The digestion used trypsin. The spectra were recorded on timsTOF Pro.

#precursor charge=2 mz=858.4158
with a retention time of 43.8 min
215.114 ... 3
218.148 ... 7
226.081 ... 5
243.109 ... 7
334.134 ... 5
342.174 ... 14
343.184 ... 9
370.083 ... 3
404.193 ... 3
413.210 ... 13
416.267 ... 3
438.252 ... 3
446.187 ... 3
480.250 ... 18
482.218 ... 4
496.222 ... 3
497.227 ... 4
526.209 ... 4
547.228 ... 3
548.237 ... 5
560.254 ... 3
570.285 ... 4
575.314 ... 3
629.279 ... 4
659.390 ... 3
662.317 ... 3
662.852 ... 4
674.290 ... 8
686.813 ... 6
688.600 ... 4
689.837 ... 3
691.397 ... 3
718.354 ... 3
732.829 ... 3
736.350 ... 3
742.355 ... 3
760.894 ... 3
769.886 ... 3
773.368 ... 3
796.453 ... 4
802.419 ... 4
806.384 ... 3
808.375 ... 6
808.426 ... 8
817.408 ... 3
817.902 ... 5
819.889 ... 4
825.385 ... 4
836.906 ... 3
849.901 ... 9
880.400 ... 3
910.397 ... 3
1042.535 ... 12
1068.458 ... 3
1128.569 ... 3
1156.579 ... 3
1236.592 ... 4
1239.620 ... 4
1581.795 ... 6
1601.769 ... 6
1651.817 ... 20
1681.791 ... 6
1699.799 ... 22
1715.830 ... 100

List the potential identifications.
NQVAM(ox)NPHNTIFDAK
Conf.: 0.99

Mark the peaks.
a2 at 215.114, y2 at 218.148, b2-NH3 at 226.081, b2 at 243.109, b3 at 342.174, b4 at 413.210, b8-NH3++ at 446.187, y4 at 480.250, b5 at 560.254, y10-NH3++ at 570.285, y5-H2O at 575.314, b6 at 674.290, y7 at 808.426, precursor-NH3++ at 849.901, y9 at 1042.535, y10 at 1156.579, b11 at 1236.592, y11-CH4SO at 1239.620, y14 at 1601.769, precursor at 1715.830

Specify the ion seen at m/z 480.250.
The ion at m/z 480.250 is y4, corresponding to the last 4 residues (FDAK), charge 1+.